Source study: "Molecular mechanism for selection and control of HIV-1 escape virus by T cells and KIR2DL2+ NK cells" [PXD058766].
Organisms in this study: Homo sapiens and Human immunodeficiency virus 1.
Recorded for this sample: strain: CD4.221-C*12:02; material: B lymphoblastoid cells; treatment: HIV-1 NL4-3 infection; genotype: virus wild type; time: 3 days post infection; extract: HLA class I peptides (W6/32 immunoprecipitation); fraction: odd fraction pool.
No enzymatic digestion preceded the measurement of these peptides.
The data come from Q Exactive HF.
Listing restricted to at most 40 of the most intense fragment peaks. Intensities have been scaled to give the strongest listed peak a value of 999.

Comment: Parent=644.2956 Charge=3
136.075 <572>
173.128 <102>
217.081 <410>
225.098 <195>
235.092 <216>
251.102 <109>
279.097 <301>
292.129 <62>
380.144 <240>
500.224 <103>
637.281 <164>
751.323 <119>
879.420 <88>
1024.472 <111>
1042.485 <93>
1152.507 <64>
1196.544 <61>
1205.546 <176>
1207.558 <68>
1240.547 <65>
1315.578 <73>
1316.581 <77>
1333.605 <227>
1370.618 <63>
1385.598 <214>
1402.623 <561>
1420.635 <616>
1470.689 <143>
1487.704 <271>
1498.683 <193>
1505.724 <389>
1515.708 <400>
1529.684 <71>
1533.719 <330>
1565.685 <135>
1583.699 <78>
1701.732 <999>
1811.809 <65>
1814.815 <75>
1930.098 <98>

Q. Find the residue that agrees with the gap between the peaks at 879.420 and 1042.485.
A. The observed gap, 163.065, agrees with the residue mass of tyrosine (Y), 163.063.

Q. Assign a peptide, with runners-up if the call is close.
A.
  HSGAFHNKYYQSIYDT: 0.99

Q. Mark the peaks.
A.
| m/z | ion |
|---|---|
| 136.075 | immonium Y |
| 217.081 | y2-H2O |
| 225.098 | b2 |
| 235.092 | y2 |
| 251.102 | YD-CO internal |
| 279.097 | YD internal |
| 292.129 | YQ internal |
| 380.144 | y3-H2O |
| 500.224 | b5 |
| 637.281 | b6 |
| 751.323 | b7 |
| 879.420 | b8 |
| 1024.472 | b9-H2O |
| 1042.485 | b9 |
| 1205.546 | b10 |
| 1316.581 | b11-NH3 |
| 1333.605 | b11 |
| 1402.623 | b12-H2O |
| 1420.635 | b12 |
| 1505.724 | a13 |
| 1515.708 | b13-H2O |
| 1533.719 | b13 |
| 1811.809 | b15 |